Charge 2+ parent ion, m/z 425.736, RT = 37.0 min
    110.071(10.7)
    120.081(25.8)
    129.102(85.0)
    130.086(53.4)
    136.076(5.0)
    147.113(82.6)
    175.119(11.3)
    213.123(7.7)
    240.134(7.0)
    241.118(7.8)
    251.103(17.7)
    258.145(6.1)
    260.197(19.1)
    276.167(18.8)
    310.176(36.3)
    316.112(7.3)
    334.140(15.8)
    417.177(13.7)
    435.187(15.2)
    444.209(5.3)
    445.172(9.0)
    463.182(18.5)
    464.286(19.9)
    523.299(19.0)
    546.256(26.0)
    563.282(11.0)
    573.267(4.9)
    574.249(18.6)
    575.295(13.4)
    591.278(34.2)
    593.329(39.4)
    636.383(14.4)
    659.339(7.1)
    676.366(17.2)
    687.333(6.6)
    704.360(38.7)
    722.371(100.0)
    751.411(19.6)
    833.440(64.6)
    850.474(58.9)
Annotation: imm(F) at 120.081; y1-H2O at 129.102; y1-NH3 at 130.086; y1 at 147.113; b2-H2O at 240.134; b2-NH3 at 241.118; b2 at 258.145; y2 at 260.197; EEG internal at 316.112; EGF internal at 334.140; b4 at 444.209; EEGF internal at 463.182; y4 at 464.286; a5 at 563.282; b5-H2O at 573.267; b5-NH3 at 574.249; b5 at 591.278; y5 at 593.329; a6 at 676.366; b6-NH3 at 687.333; b6 at 704.360; y6 at 722.371
Suggested sequence: KEEGFIK
Probability correct: 99%
Molecular formula: C39H63N9O12
Matched intensity: 63%
Bonds covered: 6 of 6
Precursor neutral mass: 849.457 Da
Cleavage: one end was not made by the enzyme
Residues whose order the peaks leave open: none

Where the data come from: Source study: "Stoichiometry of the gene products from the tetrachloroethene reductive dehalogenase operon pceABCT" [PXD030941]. Cell-free extracts and soluble and membrane fractions from cultures grown on H2 with tetrachloroethene were analysed by discovery shotgun proteomics. These runs guided peptide selection for a targeted, heavy-peptide quantification. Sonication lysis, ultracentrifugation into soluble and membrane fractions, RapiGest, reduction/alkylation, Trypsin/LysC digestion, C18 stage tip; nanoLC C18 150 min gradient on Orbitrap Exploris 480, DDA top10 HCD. The protease used was trypsin. Data were collected on Orbitrap Exploris 480.